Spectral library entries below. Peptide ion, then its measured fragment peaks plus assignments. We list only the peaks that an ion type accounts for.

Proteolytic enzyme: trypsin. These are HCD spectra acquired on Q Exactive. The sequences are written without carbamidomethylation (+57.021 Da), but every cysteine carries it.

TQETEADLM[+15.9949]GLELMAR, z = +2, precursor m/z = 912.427
(101.071, 13%) <imm. Q>, (102.055, 11%) <imm. E>, (175.118, 30%) <y1>, (202.118, 8%) <a2>, (212.101, 16%) <b2-H2O>
(213.085, 23%) <b2-NH3>, (230.112, 100%) <b2>, (246.156, 16%) <y2>, (341.143, 14%) <b3-H2O>, (342.124, 20%) <b3-NH3>
(359.153, 28%) <b3>, (377.194, 16%) <y3>, (442.189, 11%) <b4-H2O>, (460.199, 7%) <b4>, (490.280, 16%) <y4>
(619.320, 19%) <y5>, (789.428, 30%) <y7>, (872.464, 20%) <y8-CH4SO>, (936.444, 8%) <y8>, (1164.550, 11%) <y10>
(1235.604, 9%) <y11>
Assignment confidence: secure

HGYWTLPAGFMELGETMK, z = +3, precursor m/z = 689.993
(102.055, 9%) <imm. E>, (104.053, 20%) <imm. M>, (110.071, 30%) <imm. H>, (120.081, 100%) <imm. F>, (129.102, 37%) <y1-H2O>
(130.086, 21%) <y1-NH3>, (136.075, 54%) <imm. Y>, (141.102, 37%) <int(PA-CO)>, (143.118, 18%) <int(LG-CO)>, (147.112, 29%) <y1>
(159.091, 17%) <imm. W>, (169.096, 35%) <int(PA)>, (171.112, 8%) <int(LG)>, (183.148, 22%) <int(LP-CO)>, (195.087, 25%) <b2>
(197.128, 16%) <int(TL-H2O)>, (211.143, 15%) <int(LP)>, (215.139, 55%) <int(TL)>, (225.122, 11%) <int(EL-H2O)>, (226.118, 43%) <int(PAG)>
(243.133, 53%) <int(EL)>, (261.090, 16%) <int(ME)>, (278.153, 14%) <y2>, (288.118, 10%) <int(GET)>, (340.139, 17%) <b3-H2O>
(358.150, 22%) <b3>, (373.187, 8%) <int(PAGF)>, (379.198, 20%) <y3>, (544.227, 6%) <b4>, (565.262, 32%) <y5>
(627.264, 36%) <b5-H2O>, (645.274, 15%) <b5>, (678.346, 24%) <y6>, (740.349, 25%) <b6-H2O>, (758.359, 36%) <b6>
(807.388, 23%) <y7>, (938.429, 22%) <y8>, (983.459, 11%) <b9>, (1142.514, 12%) <y10>, (1213.551, 6%) <y11>
Assignment confidence: secure

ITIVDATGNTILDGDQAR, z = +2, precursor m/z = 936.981
(101.071, 8%) <imm. Q>, (173.092, 8%) <int(AT)>, (175.119, 43%) <y1>, (187.107, 17%) <int(VD-CO)>, (187.144, 47%) <a2>
(197.127, 55%) <b2-H2O>, (215.103, 14%) <int(VD)>, (215.139, 70%) <b2>, (246.155, 9%) <y2>, (286.139, 13%) <int(VDA)>
(296.196, 11%) <int(TIV-H2O)>, (310.211, 100%) <b3-H2O>, (314.208, 10%) <int(TIV)>, (328.185, 19%) <int(IVD)>, (328.223, 19%) <b3>
(357.189, 9%) <y3-NH3>, (374.212, 32%) <y3>, (546.262, 77%) <y5>, (661.286, 32%) <y6>, (774.372, 46%) <y7>
(887.448, 24%) <y8>, (988.501, 15%) <y9>, (1102.548, 13%) <y10>, (1159.569, 38%) <y11>, (1260.607, 28%) <y12>
(1331.646, 21%) <y13>, (1545.728, 8%) <y15>
Assignment confidence: secure

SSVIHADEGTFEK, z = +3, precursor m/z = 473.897
(102.055, 46%) <imm. E>, (110.071, 100%) <imm. H>, (120.081, 51%) <imm. F>, (129.102, 48%) <y1-H2O>, (130.086, 31%) <y1-NH3>
(147.076, 68%) <a2>, (147.112, 44%) <y1>, (157.061, 6%) <b2-H2O>, (159.112, 23%) <int(SV-CO)>, (175.071, 39%) <b2>
(181.107, 8%) <int(HA-CO)>, (185.164, 20%) <int(VI-CO)>, (187.108, 14%) <int(SV)>, (209.103, 16%) <int(HA)>, (213.158, 5%) <int(VI)>
(245.077, 5%) <int(DE)>, (249.122, 6%) <int(TF)>, (251.150, 20%) <int(IH)>, (256.128, 10%) <b3-H2O>, (258.144, 21%) <y2-H2O>
(276.155, 14%) <y2>, (324.129, 6%) <int(HAD)>, (350.217, 10%) <int(VIH)>, (423.221, 14%) <y3>, (508.223, 5%) <y9-H2O++>
(517.231, 83%) <y9++>, (573.772, 11%) <y10++>, (581.289, 9%) <y5>, (623.312, 5%) <y11++>, (666.817, 7%) <y12++>
(710.330, 13%) <y6>, (825.349, 15%) <y7>, (878.370, 5%) <y8-H2O>, (896.394, 31%) <b9>, (1033.446, 15%) <y9>
Assignment confidence: secure

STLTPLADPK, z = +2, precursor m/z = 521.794
(129.102, 42%) <y1-H2O>, (130.086, 12%) <y1-NH3>, (147.113, 27%) <y1>, (161.092, 24%) <a2>, (171.076, 16%) <b2-H2O>
(189.087, 25%) <b2>, (226.155, 16%) <y2-H2O>, (244.165, 100%) <y2>, (282.180, 5%) <int(PLA)>, (284.160, 22%) <b3-H2O>
(385.208, 4%) <b4-H2O>, (397.207, 57%) <int(PLAD)>, (403.218, 5%) <b4>, (430.231, 5%) <y4>, (640.365, 42%) <y6>
(741.409, 14%) <y7>, (854.490, 5%) <y8>
Assignment confidence: secure

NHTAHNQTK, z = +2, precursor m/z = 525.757
(101.071, 5%) <imm. Q>, (110.072, 58%) <imm. H>, (129.102, 28%) <y1-H2O>, (130.086, 13%) <y1-NH3>, (147.113, 21%) <y1>
(209.103, 5%) <int(AH)>, (224.114, 13%) <a2>, (230.150, 8%) <y2-H2O>, (235.083, 79%) <b2-NH3>, (239.114, 5%) <int(HT)>
(243.109, 7%) <int(NQ)>, (248.160, 20%) <y2>, (252.109, 100%) <b2>, (281.128, 4%) <b5++>, (292.140, 5%) <int(HTA-H2O)>
(310.151, 6%) <int(HTA)>, (329.641, 4%) <b6-NH3++>, (335.145, 5%) <b3-H2O>, (336.127, 10%) <b3-NH3>, (338.150, 8%) <b6++>
(353.156, 6%) <b3>, (358.208, 5%) <y3-H2O>, (359.192, 8%) <y3-NH3>, (380.168, 6%) <int(HNQ)>, (393.668, 7%) <b7-NH3++>
(402.180, 6%) <b7++>, (406.183, 7%) <b4-H2O>, (424.194, 10%) <b4>, (459.731, 15%) <y8-H2O++>, (468.737, 8%) <y8++>
(473.238, 5%) <y4-NH3>, (490.263, 19%) <y4>, (516.750, 8%) <precursor-H2O++>, (517.245, 14%) <precursor-NH3++>, (561.253, 5%) <b5>
(627.320, 14%) <y5>, (675.295, 5%) <b6>, (698.358, 19%) <y6>, (781.393, 5%) <y7-H2O>, (799.405, 30%) <y7>
Assignment confidence: secure